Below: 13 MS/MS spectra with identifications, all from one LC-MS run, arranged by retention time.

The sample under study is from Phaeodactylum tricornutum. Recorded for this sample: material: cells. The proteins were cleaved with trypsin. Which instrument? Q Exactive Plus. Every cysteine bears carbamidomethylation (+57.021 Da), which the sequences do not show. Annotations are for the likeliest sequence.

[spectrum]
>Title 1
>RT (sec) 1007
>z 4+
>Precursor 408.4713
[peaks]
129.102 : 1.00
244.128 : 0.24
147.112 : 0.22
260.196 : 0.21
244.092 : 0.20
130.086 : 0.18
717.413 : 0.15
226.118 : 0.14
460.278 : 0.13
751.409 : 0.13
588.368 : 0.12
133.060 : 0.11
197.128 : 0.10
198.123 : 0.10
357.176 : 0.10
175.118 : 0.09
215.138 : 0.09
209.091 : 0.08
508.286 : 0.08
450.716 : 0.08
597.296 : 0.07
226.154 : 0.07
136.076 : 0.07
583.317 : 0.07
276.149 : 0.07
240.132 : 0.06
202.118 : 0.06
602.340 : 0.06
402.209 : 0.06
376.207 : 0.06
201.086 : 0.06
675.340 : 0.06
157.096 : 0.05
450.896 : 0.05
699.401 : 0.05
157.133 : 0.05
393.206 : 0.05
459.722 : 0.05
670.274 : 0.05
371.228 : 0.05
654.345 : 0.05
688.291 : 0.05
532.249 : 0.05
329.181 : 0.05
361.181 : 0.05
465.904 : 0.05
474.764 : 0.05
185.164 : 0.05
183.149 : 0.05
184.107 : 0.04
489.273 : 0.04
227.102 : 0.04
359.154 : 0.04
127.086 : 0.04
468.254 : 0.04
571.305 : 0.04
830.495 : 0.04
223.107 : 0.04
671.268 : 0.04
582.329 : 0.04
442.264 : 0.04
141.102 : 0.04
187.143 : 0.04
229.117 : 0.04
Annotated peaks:
147.112 → y1
260.196 → y2
460.278 → y4
588.368 → y5
717.413 → y6
830.495 → y7
468.254 → y13^3
229.117 → b2
129.102 → y1-18
130.086 → y1-17
371.228 → y3-18
442.264 → y4-18
699.401 → y6-18
329.181 → int. EKA
359.154 → int. DKD
Call: IDKDNGGTIEKAELK 0.99
Backbone bonds with an ion: 7 of 14
Neutral mass: 1629.856 Da
Order taken from the database: I1-D2, K3-T8, A12-E13

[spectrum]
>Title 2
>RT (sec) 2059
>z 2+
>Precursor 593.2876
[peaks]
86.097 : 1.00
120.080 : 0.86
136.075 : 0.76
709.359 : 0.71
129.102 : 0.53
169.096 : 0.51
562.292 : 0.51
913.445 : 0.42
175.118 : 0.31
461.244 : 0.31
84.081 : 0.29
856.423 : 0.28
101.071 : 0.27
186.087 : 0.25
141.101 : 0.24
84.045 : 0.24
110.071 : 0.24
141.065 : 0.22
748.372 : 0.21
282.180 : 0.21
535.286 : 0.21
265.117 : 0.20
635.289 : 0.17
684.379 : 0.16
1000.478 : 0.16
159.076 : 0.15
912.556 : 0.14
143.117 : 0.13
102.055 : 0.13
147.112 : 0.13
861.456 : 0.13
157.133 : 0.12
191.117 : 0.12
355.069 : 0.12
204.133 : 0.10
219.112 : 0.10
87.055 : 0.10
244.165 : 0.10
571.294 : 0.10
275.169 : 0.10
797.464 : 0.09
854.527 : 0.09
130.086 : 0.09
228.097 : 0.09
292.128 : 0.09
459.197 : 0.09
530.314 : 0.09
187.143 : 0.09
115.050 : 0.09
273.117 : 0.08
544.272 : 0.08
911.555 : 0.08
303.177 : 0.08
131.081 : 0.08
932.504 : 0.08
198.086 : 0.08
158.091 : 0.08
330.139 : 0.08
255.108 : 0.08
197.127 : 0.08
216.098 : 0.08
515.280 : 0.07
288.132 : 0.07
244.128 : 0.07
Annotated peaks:
175.118 → y1
303.177 → y3
461.244 → y5
562.292 → y6
709.359 → y7
856.423 → y8
913.445 → y9
1000.478 → y10
115.050 → b2
186.087 → b3
273.117 → b4
330.139 → b5
255.108 → b4-18
459.197 → b6-18
87.055 → a2
158.091 → a3
198.086 → int. GAS-18
216.098 → int. GAS
292.128 → int. SGF
120.080 → Imm-F
Call: GGASGFFTGTGAR 0.99
Backbone bonds with an ion: 9 of 12
Neutral mass: 1184.561 Da
Order taken from the database: G9-T10, G11-A12

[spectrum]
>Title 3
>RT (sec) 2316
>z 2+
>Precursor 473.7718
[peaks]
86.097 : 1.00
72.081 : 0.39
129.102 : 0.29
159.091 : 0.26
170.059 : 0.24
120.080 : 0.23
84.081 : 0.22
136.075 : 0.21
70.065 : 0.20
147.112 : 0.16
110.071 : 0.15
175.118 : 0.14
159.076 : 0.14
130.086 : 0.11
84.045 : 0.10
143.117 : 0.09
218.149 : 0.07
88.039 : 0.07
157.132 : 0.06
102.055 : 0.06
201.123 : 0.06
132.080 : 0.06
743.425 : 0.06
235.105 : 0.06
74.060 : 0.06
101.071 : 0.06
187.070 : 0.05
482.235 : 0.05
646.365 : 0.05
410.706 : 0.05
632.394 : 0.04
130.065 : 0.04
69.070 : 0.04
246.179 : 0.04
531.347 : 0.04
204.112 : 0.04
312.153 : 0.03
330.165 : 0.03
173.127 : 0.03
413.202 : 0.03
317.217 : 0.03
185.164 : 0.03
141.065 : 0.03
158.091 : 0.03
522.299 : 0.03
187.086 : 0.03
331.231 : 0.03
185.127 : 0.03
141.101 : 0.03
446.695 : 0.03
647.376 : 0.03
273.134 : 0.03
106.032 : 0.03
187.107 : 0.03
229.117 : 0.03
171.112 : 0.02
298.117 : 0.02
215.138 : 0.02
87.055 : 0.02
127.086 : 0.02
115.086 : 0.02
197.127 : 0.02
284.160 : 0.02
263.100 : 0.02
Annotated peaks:
147.112 → y1
218.149 → y2
331.231 → y3
531.347 → y5
632.394 → y6
129.102 → y1-18
130.086 → y1-17
201.123 → y2-17
743.425 → y7-17
298.117 → b2-17
74.060 → Imm-T
84.045 → Imm-Q-17
84.081 → Imm-K-17
86.097 → Imm-L/I
101.071 → Imm-Q
159.091 → Imm-W
Call: WQTSLLAK 0.99
Backbone bonds with an ion: 5 of 7
Neutral mass: 945.529 Da
Order taken from the database: W1-Q2, S4-L5

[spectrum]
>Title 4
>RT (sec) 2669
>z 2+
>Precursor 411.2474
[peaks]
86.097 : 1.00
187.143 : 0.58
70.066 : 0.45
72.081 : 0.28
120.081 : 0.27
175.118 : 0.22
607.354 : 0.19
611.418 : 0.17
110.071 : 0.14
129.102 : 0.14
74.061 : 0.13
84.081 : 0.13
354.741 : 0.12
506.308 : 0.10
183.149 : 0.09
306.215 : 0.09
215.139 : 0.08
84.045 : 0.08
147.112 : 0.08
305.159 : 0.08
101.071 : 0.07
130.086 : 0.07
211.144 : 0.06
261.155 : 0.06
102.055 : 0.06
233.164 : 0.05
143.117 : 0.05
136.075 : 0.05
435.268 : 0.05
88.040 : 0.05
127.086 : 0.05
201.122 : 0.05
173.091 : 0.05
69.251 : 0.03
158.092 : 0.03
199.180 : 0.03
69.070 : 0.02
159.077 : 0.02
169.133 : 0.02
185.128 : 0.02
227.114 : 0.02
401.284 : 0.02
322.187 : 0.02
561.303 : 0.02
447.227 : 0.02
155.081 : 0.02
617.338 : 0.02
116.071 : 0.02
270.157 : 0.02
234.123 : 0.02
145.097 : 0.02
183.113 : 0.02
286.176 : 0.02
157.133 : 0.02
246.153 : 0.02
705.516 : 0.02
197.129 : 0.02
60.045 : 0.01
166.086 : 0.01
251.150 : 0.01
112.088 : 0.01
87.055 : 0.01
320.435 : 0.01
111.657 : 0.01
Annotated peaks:
175.118 → y1
322.187 → y2
435.268 → y3
506.308 → y4
607.354 → y5
215.139 → b2
158.092 → y1-17
305.159 → y2-17
197.129 → b2-18
74.061 → a1
187.143 → a2
145.097 → int. TA-28
155.081 → int. TA-18
157.133 → int. AL-28
173.091 → int. TA
185.128 → int. AL
286.176 → int. LTA
86.097 → Imm-L/I
112.088 → Imm-R-17
120.081 → Imm-F
Call: TLTALFR 0.98
Backbone bonds with an ion: 5 of 6
Neutral mass: 820.480 Da
Order taken from the database: T1-L2

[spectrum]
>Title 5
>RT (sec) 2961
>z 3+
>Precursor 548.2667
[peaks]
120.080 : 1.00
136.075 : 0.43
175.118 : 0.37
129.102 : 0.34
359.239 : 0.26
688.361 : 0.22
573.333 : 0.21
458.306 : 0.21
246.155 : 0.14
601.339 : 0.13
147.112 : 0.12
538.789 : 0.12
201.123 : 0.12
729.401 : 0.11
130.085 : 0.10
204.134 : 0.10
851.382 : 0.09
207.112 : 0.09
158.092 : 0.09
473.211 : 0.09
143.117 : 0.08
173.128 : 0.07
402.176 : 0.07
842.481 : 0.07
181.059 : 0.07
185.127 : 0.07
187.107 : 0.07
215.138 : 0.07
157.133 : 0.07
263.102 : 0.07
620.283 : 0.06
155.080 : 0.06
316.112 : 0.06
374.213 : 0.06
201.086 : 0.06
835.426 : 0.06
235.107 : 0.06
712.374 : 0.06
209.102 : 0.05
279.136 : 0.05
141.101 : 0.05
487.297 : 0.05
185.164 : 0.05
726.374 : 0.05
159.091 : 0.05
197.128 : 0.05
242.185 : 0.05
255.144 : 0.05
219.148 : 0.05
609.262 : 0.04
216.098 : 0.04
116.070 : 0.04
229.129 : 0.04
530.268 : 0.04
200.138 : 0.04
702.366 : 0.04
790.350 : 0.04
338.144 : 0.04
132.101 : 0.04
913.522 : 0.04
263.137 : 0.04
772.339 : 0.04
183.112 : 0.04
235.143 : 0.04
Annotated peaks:
175.118 → y1
246.155 → y2
359.239 → y3
458.306 → y4
573.333 → y5
688.361 → y6
835.426 → y7
402.176 → b3
473.211 → b4
620.283 → b5
158.092 → y1-17
229.129 → y2-17
790.350 → b7-18
157.133 → int. LA-28
185.127 → int. LA
207.112 → int. SF-28
209.102 → int. HA
235.107 → int. SF
263.102 → int. FD
120.080 → Imm-F
136.075 → Imm-Y
Call: YTHAFTSFDDVLAR 0.99
Backbone bonds with an ion: 10 of 13
Neutral mass: 1641.778 Da
Order taken from the database: Y1-H3, T6-S7

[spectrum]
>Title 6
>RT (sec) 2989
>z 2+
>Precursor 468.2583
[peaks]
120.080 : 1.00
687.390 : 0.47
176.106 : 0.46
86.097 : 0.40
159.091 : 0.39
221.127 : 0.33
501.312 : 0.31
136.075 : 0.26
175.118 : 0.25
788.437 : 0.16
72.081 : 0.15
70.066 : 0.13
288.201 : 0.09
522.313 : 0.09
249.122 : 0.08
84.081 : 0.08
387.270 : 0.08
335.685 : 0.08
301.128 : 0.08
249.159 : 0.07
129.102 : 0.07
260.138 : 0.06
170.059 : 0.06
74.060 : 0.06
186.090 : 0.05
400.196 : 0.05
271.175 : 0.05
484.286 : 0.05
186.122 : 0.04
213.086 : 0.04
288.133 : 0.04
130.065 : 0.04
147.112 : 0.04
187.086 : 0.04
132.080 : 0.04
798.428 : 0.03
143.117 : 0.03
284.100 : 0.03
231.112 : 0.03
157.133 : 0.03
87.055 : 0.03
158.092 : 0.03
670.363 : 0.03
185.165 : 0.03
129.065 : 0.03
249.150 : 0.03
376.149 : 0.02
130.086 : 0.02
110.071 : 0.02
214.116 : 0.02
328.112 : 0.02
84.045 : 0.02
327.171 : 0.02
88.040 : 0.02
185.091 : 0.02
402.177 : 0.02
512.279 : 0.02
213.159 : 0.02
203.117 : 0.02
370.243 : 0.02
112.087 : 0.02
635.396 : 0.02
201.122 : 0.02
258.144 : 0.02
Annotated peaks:
175.118 → y1
288.201 → y2
387.270 → y3
501.312 → y4
687.390 → y5
788.437 → y6
249.122 → b2
158.092 → y1-17
271.175 → y2-17
370.243 → y3-17
484.286 → y4-17
670.363 → y5-17
335.685 → y5-17^2
231.112 → b2-18
221.127 → a2
185.165 → int. VI-28
186.122 → int. NV-28
213.159 → int. VI
214.116 → int. NV
260.138 → int. TW-28
288.133 → int. TW
301.128 → int. WN
400.196 → int. WNV
402.177 → int. TWN
72.081 → Imm-V
74.060 → Imm-T
86.097 → Imm-L/I
87.055 → Imm-N
112.087 → Imm-R-17
120.080 → Imm-F
159.091 → Imm-W
Call: FTWNVIR 0.99
Backbone bonds with an ion: 6 of 6
Neutral mass: 934.502 Da
Order taken from the database: none

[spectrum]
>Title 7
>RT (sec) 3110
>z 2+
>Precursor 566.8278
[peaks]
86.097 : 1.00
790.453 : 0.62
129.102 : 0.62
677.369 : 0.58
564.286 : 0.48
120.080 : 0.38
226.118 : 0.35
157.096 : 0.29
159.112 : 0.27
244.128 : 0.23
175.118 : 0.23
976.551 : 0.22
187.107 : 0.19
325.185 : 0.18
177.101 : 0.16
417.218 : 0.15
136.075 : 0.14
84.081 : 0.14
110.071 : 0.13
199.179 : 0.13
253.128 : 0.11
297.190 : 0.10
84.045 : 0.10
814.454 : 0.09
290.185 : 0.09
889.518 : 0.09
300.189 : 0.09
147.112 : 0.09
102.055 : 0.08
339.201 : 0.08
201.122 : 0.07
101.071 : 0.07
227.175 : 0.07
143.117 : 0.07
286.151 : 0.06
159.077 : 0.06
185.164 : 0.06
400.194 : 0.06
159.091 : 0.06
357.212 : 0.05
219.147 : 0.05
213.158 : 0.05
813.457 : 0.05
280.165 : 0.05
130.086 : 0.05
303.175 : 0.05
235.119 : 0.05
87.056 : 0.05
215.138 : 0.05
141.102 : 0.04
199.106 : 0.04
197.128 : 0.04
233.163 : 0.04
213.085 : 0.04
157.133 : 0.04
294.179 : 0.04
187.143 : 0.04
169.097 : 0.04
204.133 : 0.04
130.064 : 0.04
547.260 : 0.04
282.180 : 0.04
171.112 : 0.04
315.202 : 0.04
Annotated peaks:
175.118 → y1
303.175 → y2
417.218 → y3
564.286 → y4
677.369 → y5
790.453 → y6
889.518 → y7
976.551 → y8
157.096 → b2
244.128 → b3
286.151 → y2-17
400.194 → y3-17
547.260 → y4-17
226.118 → b3-18
325.185 → b4-18
129.102 → a2
159.112 → int. VS-28
169.097 → int. VS-18
185.164 → int. VL-28
187.107 → int. VS
199.179 → int. LL-28
213.158 → int. VL
227.175 → int. LL
282.180 → int. SVL-18
300.189 → int. SVL
84.045 → Imm-Q-17
86.097 → Imm-L/I
87.056 → Imm-N
101.071 → Imm-Q
120.080 → Imm-F
Call: GVSVLLFNQR 0.99
Backbone bonds with an ion: 8 of 9
Neutral mass: 1131.641 Da
Order taken from the database: G1-V2

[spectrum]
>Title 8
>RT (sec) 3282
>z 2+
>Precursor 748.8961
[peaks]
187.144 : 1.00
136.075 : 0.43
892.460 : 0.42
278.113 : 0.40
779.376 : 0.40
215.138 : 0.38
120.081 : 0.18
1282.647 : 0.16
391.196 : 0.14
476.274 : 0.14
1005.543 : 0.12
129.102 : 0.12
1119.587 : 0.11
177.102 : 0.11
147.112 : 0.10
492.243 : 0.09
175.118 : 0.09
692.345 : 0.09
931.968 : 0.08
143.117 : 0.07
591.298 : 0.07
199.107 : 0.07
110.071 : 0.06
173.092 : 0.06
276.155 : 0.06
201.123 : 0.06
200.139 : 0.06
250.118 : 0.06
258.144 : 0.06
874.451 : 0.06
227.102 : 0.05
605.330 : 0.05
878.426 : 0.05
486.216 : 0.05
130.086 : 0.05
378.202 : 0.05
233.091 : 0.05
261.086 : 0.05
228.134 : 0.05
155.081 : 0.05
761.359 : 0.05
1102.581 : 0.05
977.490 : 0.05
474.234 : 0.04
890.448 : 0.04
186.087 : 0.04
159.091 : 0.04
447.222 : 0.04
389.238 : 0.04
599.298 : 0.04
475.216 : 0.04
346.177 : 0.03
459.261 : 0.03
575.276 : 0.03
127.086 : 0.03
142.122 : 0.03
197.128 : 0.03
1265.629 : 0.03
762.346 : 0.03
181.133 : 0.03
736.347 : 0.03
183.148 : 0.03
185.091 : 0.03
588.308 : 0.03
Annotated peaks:
147.112 → y1
276.155 → y2
389.238 → y3
476.274 → y4
591.298 → y5
692.345 → y6
779.376 → y7
892.460 → y8
1005.543 → y9
1119.587 → y10
1282.647 → y11
215.138 → b2
378.202 → b3
492.243 → b4
605.330 → b5
129.102 → y1-18
130.086 → y1-17
258.144 → y2-18
761.359 → y7-18
762.346 → y7-17
874.451 → y8-18
1265.629 → y11-17
197.128 → b2-18
474.234 → b4-18
475.216 → b4-17
187.144 → a2
200.139 → int. NI-28
201.123 → int. IS
228.134 → int. NI
250.118 → int. YN-28
278.113 → int. YN
391.196 → int. IYN
136.075 → Imm-Y
Call: TIYNIISTDSLEK 0.99
Backbone bonds with an ion: 11 of 12
Neutral mass: 1495.778 Da
Order taken from the database: T1-I2

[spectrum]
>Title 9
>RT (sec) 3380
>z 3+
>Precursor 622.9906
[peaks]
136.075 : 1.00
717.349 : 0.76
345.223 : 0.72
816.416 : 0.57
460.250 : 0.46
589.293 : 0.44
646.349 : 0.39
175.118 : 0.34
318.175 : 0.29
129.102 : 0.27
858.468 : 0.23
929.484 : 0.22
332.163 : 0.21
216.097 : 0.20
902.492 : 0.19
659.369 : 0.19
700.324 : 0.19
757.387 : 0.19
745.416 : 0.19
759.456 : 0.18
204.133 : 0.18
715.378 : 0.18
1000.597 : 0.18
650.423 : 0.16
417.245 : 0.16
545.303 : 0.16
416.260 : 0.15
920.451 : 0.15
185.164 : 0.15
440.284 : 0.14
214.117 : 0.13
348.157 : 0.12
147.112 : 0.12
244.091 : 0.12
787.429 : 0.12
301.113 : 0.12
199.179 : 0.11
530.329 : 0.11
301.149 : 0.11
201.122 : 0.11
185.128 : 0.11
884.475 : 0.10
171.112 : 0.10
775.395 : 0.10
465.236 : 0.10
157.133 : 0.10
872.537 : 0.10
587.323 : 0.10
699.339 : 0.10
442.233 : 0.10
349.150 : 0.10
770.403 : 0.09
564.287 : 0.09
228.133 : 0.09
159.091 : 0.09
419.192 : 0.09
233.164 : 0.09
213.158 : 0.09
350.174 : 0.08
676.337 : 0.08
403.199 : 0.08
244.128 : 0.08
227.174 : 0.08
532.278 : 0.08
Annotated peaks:
147.112 → y1
204.133 → y2
318.175 → y3
417.245 → y4
530.329 → y5
659.369 → y6
787.429 → y7
858.468 → y8
676.337 → y13^2
185.128 → b2
332.163 → b3
587.323 → b6
715.378 → b8
129.102 → y1-18
301.149 → y3-17
770.403 → y7-17
157.133 → a2
Call: LAM[+15.9949]LAAAGFM[+15.9949]AQELVNGK 0.90
Backbone bonds with an ion: 13 of 17
Neutral mass: 1865.950 Da
Order taken from the database: L1-A2, L4-A5, A7-G8, F9-M10

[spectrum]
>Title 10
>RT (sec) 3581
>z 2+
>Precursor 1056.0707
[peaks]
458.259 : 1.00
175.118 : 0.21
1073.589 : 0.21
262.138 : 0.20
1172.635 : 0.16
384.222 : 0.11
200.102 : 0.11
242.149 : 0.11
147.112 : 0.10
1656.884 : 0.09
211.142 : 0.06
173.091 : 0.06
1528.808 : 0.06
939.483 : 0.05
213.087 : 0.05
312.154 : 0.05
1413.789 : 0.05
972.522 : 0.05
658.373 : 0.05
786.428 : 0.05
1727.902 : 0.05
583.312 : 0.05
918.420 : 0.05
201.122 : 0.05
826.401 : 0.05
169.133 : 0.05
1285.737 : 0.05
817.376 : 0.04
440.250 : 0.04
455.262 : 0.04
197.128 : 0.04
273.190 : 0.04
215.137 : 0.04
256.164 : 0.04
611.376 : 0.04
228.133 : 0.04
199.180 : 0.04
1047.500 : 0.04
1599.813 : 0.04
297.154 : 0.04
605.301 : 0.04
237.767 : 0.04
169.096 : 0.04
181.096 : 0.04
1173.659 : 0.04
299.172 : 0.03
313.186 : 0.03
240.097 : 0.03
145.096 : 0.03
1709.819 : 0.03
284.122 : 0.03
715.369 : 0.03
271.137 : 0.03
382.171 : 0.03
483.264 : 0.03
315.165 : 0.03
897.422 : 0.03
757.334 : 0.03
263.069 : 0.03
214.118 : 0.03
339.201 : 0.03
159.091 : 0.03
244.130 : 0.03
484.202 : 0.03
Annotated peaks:
147.112 → y1
262.138 → y2
458.259 → y4
658.373 → y6
786.428 → y7
972.522 → y9
1073.589 → y10
1172.635 → y11
1285.737 → y12
1413.789 → y13
1528.808 → y14
1656.884 → y16
1727.902 → y17
256.164 → b3
384.222 → b4
455.262 → b5
583.312 → b7
826.401 → b9
939.483 → b10
244.130 → y2-18
440.250 → y4-18
169.133 → int. PV-28
197.128 → int. PV
200.102 → int. QA
201.122 → int. VT
211.142 → int. IP
228.133 → int. VQ
242.149 → int. LQ
297.154 → int. SVQ-18
312.154 → int. PVD
313.186 → int. ALQ
315.165 → int. SVQ
Call: AALQAGADQIVTSVQSIPVDK 0.99
Backbone bonds with an ion: 14 of 20
Neutral mass: 2110.127 Da
Order taken from the database: A1-L3, G6-A7, S13-V14, S16-I17, P18-V19

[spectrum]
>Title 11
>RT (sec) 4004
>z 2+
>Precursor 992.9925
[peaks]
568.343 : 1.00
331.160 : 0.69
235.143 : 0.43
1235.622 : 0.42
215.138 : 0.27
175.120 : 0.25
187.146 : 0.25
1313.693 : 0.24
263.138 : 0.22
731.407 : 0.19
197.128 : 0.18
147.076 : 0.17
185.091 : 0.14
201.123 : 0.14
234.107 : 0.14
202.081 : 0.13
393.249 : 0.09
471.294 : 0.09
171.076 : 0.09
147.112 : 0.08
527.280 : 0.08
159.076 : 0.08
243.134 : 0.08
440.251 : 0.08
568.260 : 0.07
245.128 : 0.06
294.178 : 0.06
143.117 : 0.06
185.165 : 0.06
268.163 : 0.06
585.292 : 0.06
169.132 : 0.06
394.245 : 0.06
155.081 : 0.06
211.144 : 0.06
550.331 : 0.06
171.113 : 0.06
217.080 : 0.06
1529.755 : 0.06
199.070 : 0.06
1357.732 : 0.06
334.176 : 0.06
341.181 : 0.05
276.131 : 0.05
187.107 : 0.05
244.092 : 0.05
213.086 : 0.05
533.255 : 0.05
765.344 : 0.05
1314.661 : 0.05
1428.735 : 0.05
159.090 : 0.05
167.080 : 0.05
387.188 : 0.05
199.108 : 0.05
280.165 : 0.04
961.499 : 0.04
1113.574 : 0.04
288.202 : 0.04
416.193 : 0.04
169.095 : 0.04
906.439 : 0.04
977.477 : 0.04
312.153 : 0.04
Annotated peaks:
147.112 → y1
471.294 → y4
568.343 → y5
731.407 → y6
1235.622 → y10
263.138 → b2
334.176 → b3
245.128 → b2-18
235.143 → a2
387.188 → int. VASE
Call: YVASESLPFMEYPPNLK 0.90
Backbone bonds with an ion: 7 of 16
Neutral mass: 1983.970 Da
Order taken from the database: Y1-V2, S4-L7, P8-E11, P14-L16

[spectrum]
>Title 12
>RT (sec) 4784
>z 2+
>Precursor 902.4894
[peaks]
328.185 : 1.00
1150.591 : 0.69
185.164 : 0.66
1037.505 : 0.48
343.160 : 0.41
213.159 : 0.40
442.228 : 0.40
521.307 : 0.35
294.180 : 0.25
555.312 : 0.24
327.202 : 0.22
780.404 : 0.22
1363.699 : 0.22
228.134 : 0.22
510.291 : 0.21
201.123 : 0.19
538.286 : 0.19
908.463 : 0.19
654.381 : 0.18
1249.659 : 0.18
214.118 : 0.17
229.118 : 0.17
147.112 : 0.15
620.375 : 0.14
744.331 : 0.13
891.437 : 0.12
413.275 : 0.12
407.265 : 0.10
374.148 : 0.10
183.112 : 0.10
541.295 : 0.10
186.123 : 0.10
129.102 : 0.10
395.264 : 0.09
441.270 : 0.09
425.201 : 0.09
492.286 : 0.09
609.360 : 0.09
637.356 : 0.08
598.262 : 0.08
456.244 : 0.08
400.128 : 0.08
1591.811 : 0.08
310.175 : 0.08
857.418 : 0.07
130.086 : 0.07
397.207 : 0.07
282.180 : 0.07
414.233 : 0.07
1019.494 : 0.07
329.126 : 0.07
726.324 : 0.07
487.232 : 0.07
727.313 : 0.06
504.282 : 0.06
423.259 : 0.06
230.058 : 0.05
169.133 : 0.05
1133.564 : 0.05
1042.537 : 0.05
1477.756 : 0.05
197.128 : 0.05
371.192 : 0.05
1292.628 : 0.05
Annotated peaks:
147.112 → y1
294.180 → y2
407.265 → y3
521.307 → y4
620.375 → y5
780.404 → y6
908.463 → y7
1037.505 → y8
1150.591 → y9
1249.659 → y10
1363.699 → y11
1591.811 → y13
213.159 → b2
328.185 → b3
441.270 → b4
555.312 → b5
654.381 → b6
129.102 → y1-18
130.086 → y1-17
504.282 → y4-17
891.437 → y7-17
1019.494 → y8-18
1133.564 → y9-17
310.175 → b3-18
423.259 → b4-18
538.286 → b5-17
637.356 → b6-17
185.164 → a2
413.275 → a4
186.123 → int. NV-28
201.123 → int. DL-28
214.118 → int. NV
228.134 → int. LN
229.118 → int. DL
327.202 → int. LNV
343.160 → int. DLN
371.192 → int. IEQ
374.148 → int. CVN
442.228 → int. VDLN
456.244 → int. NVIE
487.232 → int. CVNL
Call: LVDLNVIEQCVNLFK 0.99
Backbone bonds with an ion: 13 of 14
Neutral mass: 1802.964 Da
Order taken from the database: L1-V2

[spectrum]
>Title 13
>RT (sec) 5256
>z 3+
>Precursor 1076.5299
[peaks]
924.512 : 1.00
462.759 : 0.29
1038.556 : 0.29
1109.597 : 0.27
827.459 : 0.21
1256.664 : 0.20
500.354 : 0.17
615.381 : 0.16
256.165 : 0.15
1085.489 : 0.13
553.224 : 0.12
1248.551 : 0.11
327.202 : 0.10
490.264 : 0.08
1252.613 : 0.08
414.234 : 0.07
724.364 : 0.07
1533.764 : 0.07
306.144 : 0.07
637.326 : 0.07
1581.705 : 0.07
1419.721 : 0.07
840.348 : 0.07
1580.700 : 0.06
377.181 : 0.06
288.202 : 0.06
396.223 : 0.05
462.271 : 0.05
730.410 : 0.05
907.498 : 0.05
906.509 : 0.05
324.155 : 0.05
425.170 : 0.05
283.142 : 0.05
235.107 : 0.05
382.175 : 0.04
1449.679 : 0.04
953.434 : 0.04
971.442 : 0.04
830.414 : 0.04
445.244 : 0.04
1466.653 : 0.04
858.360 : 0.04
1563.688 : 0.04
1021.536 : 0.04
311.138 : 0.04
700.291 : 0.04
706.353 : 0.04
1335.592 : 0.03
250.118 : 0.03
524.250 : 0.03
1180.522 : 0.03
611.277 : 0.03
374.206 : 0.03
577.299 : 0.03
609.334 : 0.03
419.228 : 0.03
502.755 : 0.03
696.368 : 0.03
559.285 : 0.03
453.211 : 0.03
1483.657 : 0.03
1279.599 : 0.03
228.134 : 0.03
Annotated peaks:
288.202 → y2
500.354 → y4
615.381 → y5
730.410 → y6
827.459 → y7
414.234 → y7^2
924.512 → y8
462.759 → y8^2
1038.556 → y9
1109.597 → y10
1256.664 → y11
1419.721 → y12
1533.764 → y13
1252.613 → y23^2
256.165 → b3
327.202 → b4
490.264 → b5
637.326 → b6
724.364 → b7
1581.705 → b16
906.509 → y8-18
1021.536 → y9-17
706.353 → b7-18
462.271 → a5
609.334 → a6
696.368 → a7
228.134 → int. LN
235.107 → int. AY
283.142 → int. ANP
306.144 → int. AAY
311.138 → int. YF
324.155 → int. PPE
382.175 → int. AYF
419.228 → int. LAAY
453.211 → int. AAYF
553.224 → int. PPEGGD
Call: ALAAYFSPPEGGDFGTLNYFANPPDDLVLR 0.99
Backbone bonds with an ion: 17 of 29
Neutral mass: 3226.568 Da
Order taken from the database: A1-A3, P8-T16, L27-V28, L29-R30